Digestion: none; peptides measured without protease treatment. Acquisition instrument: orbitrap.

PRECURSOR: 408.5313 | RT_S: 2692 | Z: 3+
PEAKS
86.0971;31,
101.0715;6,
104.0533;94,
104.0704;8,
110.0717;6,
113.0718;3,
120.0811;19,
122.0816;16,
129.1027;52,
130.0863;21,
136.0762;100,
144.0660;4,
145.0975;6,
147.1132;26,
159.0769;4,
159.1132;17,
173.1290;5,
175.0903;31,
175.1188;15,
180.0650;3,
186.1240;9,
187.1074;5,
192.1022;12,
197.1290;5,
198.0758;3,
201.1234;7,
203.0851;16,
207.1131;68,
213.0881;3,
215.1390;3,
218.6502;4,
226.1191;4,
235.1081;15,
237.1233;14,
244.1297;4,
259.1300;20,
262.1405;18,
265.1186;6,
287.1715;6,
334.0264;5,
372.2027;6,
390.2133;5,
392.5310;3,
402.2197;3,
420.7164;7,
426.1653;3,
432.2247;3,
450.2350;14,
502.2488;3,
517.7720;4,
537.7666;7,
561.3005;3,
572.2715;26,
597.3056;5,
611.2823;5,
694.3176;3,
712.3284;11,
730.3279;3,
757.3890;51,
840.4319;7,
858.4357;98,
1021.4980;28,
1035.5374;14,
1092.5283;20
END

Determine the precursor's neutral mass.
Using (m/z − 1.00728) × 3, the mass is 1222.572 Da.

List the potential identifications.
MAYTGKYFDK (0.99)

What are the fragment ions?
Y immonium = 136.0762, y7 = 858.4357, M immonium = 104.0533, int(AY-CO) = 207.1131, y1-H2O = 129.1027, y6 = 757.3890, a2 = 175.0903, y8 = 1021.4980, y4 = 572.2715, y1 = 147.1132, y1-NH3 = 130.0863, y9 = 1092.5283, F immonium = 120.0811, y2 = 262.1405, b2 = 203.0851, int(AY) = 235.1081, int(YT-CO) = 237.1233, int(YTGK) = 450.2350, int(GK) = 186.1240, y7-H2O²⁺ = 420.7164, y7-H2O = 840.4319, y9-H2O²⁺ = 537.7666, int(YT) = 265.1186, int(TGK) = 287.1715, int(TG) = 159.0769, y2-H2O = 244.1297, y8-H2O²⁺ = 502.2488, int(YFD) = 426.1653

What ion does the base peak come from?
The signal at m/z 136.0762 corresponds to Y immonium, namely the immonium ion of tyrosine.

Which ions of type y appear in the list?
y1, y2, y4, y6, y7, y8 and y9.

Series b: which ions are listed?
b2.